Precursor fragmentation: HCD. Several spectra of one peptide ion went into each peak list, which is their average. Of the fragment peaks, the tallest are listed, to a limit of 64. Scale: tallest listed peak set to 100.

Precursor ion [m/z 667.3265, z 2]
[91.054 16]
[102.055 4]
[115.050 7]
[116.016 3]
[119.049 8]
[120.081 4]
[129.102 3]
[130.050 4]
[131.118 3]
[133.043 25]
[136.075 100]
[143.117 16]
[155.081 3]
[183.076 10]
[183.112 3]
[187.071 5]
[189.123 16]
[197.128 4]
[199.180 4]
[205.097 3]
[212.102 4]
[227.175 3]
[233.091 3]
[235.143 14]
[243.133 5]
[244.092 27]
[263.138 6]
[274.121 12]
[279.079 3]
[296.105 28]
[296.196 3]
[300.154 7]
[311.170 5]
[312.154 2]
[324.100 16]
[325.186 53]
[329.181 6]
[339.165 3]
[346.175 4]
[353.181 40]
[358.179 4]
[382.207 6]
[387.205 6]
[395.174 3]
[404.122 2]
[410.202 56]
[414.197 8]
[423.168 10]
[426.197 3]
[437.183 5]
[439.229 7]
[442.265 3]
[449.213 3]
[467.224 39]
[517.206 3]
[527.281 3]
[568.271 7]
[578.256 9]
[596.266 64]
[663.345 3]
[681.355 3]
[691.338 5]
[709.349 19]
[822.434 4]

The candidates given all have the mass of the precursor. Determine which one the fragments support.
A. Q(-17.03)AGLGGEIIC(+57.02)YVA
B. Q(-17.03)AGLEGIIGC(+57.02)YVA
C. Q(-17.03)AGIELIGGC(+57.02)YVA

The answer is A.

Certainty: 99%
Peak assignments: 102.055 -> Imm-E | 115.050 -> internal-GG | 133.043 -> Imm-C(cam) | 136.075 -> Imm-Y | 155.081 -> a_2+ | 183.076 -> b_2+ | 187.071 -> internal-GE | 189.123 -> y_2+ | 199.180 -> internal-II-CO | 212.102 -> a_3+ | 227.175 -> internal-II | 235.143 -> internal-YV-CO | 243.133 -> internal-EI | 244.092 -> internal-GGE | 263.138 -> internal-YV | 274.121 -> internal-IC(+57.02) | 296.105 -> internal-C(+57.02)Y-CO | 300.154 -> internal-GEI | 324.100 -> internal-C(+57.02)Y | 325.186 -> a_4+ | 353.181 -> b_4+ | 382.207 -> a_5+ | 387.205 -> internal-IIC(+57.02) | 410.202 -> b_5+ | 423.168 -> internal-C(+57.02)YV | 437.183 -> internal-IC(+57.02)Y | 439.229 -> a_6+ | 449.213 -> b_6-H2O+ | 467.224 -> b_6+ | 568.271 -> a_7+ | 578.256 -> b_7-H2O+ | 596.266 -> b_7+ | 681.355 -> a_8+ | 691.338 -> b_8-H2O+ | 709.349 -> b_8+ | 822.434 -> b_9+